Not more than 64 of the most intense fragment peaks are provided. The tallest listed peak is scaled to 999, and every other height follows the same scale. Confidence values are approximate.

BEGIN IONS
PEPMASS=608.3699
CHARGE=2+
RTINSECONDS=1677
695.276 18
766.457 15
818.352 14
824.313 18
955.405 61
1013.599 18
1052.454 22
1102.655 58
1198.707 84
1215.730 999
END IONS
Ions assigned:
- y_8, 766.46
- b_10, 1013.60
- precursor, 1215.73
Suggested sequence: PPVRPVGPGRAL
ID confidence: possible

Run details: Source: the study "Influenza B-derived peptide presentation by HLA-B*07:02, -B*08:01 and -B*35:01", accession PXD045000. The sample was taken from Homo sapiens. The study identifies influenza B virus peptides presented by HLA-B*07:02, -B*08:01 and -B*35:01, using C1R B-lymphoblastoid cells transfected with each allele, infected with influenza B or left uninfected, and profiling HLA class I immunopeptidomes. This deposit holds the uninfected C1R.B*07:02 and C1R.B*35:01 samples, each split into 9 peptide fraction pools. The sample: strain: C1R.B*07:02; material: B-lymphoblastoid cells; genotype: transfected with HLA-B*07:02; treatment: uninfected; extract: HLA class I peptides immunopurified with W6/32 antibody; fraction: pool 3. There was no protease digestion in this experiment. The peptides were measured on Q Exactive.